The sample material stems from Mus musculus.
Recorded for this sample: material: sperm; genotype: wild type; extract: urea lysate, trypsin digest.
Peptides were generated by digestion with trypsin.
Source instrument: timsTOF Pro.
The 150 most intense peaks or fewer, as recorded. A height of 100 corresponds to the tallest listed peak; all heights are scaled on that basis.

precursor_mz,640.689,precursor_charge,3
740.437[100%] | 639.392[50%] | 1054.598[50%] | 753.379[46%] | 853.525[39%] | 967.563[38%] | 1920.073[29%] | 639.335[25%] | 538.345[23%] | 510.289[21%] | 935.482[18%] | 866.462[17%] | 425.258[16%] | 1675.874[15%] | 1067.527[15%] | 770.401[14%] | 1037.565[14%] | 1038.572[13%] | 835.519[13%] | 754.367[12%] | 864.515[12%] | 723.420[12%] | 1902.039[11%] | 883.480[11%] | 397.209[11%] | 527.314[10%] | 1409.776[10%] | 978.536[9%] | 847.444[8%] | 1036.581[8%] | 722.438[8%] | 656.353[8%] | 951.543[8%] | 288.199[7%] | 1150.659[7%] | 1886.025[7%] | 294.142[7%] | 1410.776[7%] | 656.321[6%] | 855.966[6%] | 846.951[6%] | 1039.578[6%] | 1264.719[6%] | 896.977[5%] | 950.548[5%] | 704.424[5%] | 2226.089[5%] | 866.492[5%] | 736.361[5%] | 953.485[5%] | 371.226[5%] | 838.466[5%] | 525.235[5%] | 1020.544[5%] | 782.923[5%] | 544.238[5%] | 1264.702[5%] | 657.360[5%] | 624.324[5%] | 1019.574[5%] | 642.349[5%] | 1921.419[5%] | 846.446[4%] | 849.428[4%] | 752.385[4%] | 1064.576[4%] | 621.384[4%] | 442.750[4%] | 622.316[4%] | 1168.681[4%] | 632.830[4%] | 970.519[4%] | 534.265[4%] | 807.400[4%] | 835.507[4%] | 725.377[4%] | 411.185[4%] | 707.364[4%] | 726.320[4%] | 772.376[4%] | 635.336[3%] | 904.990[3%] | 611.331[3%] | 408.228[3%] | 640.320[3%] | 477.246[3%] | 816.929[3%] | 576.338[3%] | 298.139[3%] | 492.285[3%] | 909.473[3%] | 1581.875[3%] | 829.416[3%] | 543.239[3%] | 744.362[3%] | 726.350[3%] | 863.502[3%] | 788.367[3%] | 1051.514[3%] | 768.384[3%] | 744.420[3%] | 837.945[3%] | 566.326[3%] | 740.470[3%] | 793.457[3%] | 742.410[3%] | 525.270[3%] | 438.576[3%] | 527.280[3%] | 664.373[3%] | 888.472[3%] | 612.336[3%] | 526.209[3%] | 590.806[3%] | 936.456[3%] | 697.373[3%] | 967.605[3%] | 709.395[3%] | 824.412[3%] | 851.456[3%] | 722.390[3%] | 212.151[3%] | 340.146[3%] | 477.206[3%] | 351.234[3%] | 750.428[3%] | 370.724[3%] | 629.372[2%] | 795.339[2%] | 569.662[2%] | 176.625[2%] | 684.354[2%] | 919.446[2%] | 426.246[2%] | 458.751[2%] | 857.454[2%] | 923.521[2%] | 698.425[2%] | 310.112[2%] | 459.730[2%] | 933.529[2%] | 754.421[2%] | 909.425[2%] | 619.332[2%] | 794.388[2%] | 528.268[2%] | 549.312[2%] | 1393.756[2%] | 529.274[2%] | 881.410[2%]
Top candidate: unidentified
Observed mass: 1919.045 Da